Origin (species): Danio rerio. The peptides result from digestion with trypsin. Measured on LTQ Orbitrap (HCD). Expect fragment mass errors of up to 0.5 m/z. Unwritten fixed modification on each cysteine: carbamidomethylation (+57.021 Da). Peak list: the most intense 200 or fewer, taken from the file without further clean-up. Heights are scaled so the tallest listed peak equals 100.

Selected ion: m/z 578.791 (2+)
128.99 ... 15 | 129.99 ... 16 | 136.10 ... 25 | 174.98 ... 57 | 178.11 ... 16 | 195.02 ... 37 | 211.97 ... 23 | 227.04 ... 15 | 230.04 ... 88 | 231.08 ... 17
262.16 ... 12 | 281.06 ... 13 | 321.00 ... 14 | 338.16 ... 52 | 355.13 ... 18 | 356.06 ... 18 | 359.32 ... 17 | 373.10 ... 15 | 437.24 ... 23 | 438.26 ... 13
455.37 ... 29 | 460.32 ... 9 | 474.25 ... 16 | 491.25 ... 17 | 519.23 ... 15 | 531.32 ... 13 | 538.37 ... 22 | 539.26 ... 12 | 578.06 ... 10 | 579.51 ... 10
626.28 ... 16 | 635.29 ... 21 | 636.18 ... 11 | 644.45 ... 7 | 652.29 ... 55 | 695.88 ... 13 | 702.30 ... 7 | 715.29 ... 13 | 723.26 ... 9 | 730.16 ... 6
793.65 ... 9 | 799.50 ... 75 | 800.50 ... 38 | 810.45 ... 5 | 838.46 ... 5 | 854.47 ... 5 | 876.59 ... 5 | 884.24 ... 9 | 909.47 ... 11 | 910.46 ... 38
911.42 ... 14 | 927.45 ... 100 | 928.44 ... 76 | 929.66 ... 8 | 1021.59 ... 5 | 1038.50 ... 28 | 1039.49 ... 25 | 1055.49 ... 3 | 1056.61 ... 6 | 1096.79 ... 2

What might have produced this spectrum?
TQQFNTVYR
Confidence: 0.99

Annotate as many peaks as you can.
[(136.10, "immonium Y"), (174.98, "y1+"), (230.04, "b2+"), (338.16, "y2+"), (437.24, "y3+"), (538.37, "y4+"), (635.29, "y5-NH3+"), (636.18, "y5-NH3+ iso1"), (652.29, "y5+"), (702.30, "b6-H2O+"), (799.50, "y6+"), (800.50, "y6+ iso1"), (909.47, "y7-H2O+"), (910.46, "y7-NH3+"), (911.42, "y7-NH3+ iso1"), (927.45, "y7+"), (1038.50, "y8-NH3+"), (1055.49, "y8+")]

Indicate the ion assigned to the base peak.
m/z 927.45 is y7+: the last 7 residues (QFNTVYR), charge 1+.

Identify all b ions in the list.
b2.

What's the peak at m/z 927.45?
At m/z 927.45: y7+, corresponding to the last 7 residues (QFNTVYR), charge 1+.